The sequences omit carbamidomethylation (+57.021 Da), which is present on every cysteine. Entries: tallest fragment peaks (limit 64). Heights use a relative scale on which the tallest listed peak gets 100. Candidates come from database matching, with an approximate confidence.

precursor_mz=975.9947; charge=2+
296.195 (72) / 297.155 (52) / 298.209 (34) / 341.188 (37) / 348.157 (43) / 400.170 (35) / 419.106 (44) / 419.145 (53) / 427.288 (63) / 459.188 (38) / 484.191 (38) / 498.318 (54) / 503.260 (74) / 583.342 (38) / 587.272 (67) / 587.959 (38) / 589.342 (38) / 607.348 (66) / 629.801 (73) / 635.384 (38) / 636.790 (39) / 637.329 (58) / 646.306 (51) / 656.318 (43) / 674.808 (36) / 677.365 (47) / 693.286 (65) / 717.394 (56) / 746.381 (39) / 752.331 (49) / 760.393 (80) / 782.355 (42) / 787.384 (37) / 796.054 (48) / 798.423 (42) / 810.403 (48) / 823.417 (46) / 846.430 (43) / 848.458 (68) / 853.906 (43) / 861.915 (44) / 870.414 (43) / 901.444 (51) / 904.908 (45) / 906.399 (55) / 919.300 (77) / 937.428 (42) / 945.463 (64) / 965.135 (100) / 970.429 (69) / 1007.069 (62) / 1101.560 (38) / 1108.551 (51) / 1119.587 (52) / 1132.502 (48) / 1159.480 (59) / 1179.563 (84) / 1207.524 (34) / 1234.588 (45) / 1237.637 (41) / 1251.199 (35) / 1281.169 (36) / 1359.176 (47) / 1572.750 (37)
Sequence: VLTLSEDSPYETLHSFI
How sure: 0.60
Other candidates: nothing close
Peak identities:
| m/z | ion |
|---|---|
| 296.195 | b3-18 |
| 427.288 | b4 |
| 503.260 | y4 |
| 717.394 | y6 |
| 846.430 | y7 |
| 901.444 | b16-18(2+) |
| 1234.588 | b11 |

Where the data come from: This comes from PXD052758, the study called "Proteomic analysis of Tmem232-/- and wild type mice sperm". The analysed material came from Mus musculus. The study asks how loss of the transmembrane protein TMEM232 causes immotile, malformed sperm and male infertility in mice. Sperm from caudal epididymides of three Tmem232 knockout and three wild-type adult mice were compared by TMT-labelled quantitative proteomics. Conditions of this sample: material: sperm from caudal epididymis; time: 8 weeks old; multiplexed genotypes: Tmem232 knockout and wild type. Protease used: trypsin. The instrument used was timsTOF Pro. Charge deconvolution was applied to those fragments whose charge was readable.